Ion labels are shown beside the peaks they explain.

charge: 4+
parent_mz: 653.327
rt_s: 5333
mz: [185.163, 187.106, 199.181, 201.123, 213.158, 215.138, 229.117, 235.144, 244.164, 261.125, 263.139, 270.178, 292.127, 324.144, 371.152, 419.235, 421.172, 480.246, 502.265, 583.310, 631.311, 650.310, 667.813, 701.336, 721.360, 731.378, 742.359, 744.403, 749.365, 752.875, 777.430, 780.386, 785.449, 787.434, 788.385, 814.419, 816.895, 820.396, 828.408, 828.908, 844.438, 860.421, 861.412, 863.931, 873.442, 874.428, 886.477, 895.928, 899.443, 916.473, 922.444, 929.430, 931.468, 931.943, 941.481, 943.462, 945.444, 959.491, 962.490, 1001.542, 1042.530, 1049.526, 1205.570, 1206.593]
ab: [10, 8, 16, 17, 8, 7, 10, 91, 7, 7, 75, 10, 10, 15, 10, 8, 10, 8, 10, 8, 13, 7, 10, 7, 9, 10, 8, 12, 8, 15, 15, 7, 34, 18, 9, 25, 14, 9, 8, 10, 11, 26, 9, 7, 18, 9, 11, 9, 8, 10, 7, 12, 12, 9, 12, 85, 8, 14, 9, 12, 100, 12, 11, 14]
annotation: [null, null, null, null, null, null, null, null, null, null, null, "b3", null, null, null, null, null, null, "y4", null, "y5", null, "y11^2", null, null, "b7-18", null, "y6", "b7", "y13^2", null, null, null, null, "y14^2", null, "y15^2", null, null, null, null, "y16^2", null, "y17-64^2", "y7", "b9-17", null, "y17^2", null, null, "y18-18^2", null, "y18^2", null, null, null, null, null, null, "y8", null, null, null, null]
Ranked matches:
* AVVSTYQAASGAGLDAM[Oxidation]KELEQQAR (confidence 99%)
Explained intensity: 21%
Cleavages seen: 13 of 24
Neutral mass: 2609.279 Da
Residues the ladder does not order: A1-V3, S4-Q7, G13-L14, D15-M17, Q22-R25

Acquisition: The sample: method: Q Exactive HF. Enzyme: trypsin. MS/MS fragmentation: HCD.